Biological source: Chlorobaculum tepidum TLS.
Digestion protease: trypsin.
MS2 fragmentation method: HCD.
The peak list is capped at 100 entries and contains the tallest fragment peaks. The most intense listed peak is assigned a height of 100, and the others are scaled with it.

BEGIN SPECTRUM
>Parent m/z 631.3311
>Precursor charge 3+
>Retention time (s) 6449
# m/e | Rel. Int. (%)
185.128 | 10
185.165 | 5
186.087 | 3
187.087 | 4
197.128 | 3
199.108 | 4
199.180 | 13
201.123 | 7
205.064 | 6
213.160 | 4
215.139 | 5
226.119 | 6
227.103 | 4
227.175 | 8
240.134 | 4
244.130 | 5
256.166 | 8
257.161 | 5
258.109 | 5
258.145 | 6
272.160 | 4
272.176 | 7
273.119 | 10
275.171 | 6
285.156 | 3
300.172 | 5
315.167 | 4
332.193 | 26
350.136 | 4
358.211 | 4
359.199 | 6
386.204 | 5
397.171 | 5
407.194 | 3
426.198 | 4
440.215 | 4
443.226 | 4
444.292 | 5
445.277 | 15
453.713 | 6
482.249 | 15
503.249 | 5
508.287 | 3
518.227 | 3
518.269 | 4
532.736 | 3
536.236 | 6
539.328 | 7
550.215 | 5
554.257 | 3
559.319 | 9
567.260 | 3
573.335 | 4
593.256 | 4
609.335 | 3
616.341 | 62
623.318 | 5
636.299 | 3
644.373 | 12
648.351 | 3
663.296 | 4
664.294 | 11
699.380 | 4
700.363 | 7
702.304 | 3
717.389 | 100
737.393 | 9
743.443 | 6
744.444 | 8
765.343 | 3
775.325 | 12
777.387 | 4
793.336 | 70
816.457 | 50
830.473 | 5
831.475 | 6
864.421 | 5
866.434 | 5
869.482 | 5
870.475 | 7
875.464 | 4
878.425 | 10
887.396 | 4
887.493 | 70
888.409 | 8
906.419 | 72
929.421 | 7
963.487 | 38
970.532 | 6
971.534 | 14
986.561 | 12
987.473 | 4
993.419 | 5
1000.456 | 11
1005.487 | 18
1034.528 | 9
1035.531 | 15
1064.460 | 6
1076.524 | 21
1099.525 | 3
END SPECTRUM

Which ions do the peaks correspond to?
275.17  y2 +QK
332.19  y3 +G
445.28  y4 +L
559.32  y5 +N
616.34  y6 +G
717.39  y7 +T
359.20  y7(2+)
816.46  y8 +V
887.49  y9 +A
986.56  y10 +V
244.13  b2 +DK
407.19  b3 +Y
536.24  b4 +E
593.26  b5 +G
664.29  b6 +A
793.34  b7 +E
397.17  b7(2+)
906.42  b8 +I
453.71  b8(2+)
1005.49  b9 +V
503.25  b9(2+)
1076.52  b10 +A
257.16  y2-H2O
258.15  y2-NH3
315.17  y3-NH3
699.38  y7-H2O
700.36  y7-NH3
869.48  y9-H2O
870.48  y9-NH3
226.12  b2-H2O
227.10  b2-NH3
518.23  b4-H2O
775.33  b7-H2O
888.41  b8-H2O
987.47  b9-H2O
636.30  a6
765.34  a7
878.43  a8
185.17  internal IV-CO
186.09  internal GQ
201.12  internal VT
213.16  internal IV
258.11  internal EGA
272.16  internal AVT
273.12  internal TGN
285.16  internal GNL
350.14  internal YEG
386.20  internal TGNL

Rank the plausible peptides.
DKYEGAEIVAVTGNLGQK - 99%
Probable co-eluting peptide: LLM[Oxidation]GSVAEAVVR, charge 2, m/z 630.85; its peaks: b2 227.18, y4 444.29, y5 573.34, y6 644.37, y7 743.44, y8 830.47, y10 1034.53